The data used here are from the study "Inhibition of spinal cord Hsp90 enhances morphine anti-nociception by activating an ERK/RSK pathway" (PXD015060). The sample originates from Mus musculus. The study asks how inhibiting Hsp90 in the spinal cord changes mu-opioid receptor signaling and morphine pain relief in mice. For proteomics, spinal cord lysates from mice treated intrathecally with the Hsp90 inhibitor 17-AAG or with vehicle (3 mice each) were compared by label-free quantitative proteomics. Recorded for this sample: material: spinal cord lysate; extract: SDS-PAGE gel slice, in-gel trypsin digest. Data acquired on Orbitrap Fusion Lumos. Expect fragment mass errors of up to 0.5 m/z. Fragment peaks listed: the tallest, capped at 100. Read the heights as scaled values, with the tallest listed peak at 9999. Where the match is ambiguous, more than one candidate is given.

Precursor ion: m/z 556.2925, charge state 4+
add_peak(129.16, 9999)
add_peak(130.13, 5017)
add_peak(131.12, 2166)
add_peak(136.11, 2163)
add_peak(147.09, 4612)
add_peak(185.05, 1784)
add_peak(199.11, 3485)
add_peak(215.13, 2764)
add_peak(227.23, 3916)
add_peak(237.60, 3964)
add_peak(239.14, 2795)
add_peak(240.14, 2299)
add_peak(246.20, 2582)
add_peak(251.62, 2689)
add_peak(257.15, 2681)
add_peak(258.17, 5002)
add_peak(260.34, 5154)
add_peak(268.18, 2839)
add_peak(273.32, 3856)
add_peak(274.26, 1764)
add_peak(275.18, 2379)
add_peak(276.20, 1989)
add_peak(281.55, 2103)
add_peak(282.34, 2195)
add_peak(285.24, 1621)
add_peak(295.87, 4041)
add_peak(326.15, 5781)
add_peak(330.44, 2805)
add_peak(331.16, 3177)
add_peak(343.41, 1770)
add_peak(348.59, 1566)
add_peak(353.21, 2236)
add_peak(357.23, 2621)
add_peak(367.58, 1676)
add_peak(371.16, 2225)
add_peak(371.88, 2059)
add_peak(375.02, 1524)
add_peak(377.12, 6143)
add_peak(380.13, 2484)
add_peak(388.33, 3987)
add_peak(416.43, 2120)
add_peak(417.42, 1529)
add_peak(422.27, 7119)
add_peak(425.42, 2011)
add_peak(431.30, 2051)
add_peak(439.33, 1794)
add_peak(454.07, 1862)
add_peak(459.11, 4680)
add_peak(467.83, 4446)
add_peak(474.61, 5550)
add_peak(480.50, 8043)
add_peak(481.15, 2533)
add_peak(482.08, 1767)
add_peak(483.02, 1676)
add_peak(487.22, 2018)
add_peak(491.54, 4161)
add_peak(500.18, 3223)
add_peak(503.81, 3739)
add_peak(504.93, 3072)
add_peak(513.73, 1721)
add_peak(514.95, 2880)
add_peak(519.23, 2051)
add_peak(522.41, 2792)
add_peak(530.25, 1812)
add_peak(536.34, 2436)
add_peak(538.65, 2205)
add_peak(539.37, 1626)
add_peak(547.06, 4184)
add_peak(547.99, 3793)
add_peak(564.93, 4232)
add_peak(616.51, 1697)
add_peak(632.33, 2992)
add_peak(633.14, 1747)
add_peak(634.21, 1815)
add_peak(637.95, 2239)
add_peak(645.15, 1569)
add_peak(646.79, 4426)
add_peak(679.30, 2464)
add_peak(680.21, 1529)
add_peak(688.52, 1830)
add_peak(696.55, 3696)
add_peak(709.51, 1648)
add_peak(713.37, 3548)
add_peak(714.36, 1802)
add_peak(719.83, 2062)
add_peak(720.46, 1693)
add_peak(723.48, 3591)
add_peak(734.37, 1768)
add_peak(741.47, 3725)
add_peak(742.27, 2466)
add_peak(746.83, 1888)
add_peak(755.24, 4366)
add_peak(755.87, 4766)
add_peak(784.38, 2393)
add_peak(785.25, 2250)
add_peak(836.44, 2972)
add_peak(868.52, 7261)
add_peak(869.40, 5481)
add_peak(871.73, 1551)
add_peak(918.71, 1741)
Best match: KRPHASVGTHGYM(+15.99)APEVLQK (confidence 99%)
Modified residues: oxidation on M13
Molecular formula: C97H156N30O28S
Precursor error: -0.8 ppm
From protein: Beta-adrenergic receptor kinase 1 (Grk2, Q99MK8)
Residues: 345-364
Explained peaks:
480.50 → b13+++
868.52 → b16++
377.12 → b11+++
260.34 → b4++
755.87 → b14++
147.09 → y1+
467.83 → b9++
646.79 → b12++ or y18+++
564.93 → b11++
295.87 → b5++
388.33 → y3+
713.37 → y6+
268.18 → b2-NH3+
257.15 → a2+ or y2-H2O+
536.34 → b10++ or b15+++
784.38 → y7+
275.18 → y2+
136.11 → imm. Y
719.83 → b13++
519.23 → b4+
487.22 → y4+
714.36 → y6+ M+1
616.51 → y5+
285.24 → b2+
645.15 → y11++